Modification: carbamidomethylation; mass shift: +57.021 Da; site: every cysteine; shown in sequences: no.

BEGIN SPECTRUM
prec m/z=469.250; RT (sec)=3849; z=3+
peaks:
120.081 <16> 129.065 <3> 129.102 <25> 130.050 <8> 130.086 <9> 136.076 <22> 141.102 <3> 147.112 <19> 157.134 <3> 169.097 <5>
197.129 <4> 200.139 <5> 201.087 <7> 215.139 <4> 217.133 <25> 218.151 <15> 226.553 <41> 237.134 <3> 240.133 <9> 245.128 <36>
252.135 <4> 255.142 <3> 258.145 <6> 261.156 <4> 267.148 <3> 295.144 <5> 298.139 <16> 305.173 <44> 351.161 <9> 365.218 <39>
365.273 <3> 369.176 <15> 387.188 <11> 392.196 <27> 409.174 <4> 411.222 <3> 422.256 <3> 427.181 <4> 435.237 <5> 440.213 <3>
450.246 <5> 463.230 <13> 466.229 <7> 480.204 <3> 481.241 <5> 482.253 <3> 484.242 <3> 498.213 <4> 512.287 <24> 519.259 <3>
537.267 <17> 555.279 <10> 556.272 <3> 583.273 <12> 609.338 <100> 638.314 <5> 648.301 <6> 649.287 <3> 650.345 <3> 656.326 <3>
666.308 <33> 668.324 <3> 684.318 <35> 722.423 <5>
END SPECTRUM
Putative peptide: EKEPAEIPFFAK
Match probability: 99%
Modified residues: none; Elemental formula: C67H100N14O19; Source protein: NADH-quinone oxidoreductase subunit NuoF (CBS1_03035, A0ABX5QRD5); Residues: 105-116
Identified fragments: F immonium 120.081, y1-H2O 129.102, y1-NH3 130.086, internal PA-CO 141.102, y1 147.112, internal PA 169.097, y2-H2O 200.139, internal AE 201.087, internal PF-CO 217.133, y2 218.151, b2-H2O 240.133, internal PF 245.128, b2 258.145, internal FF-CO 267.148, internal FF 295.144, internal EPA 298.139, y5(2+) 305.173, y3 365.218, b3-H2O 369.176, b3 387.188, internal PFF 392.196, internal PAEI 411.222, internal EPAE 427.181, internal PFFA 463.230, b4-H2O 466.229, b4 484.242, y4 512.287, b5-H2O 537.267, b5 555.279, y5 609.338, a6 656.326, b6-H2O 666.308, b6 684.318, y6 722.423

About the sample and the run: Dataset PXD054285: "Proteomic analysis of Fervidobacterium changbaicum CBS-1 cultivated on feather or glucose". The sample material stems from Fervidobacterium changbaicum. Enzymatic digestion was performed using trypsin. Instrument for these spectra: Orbitrap Exploris 480.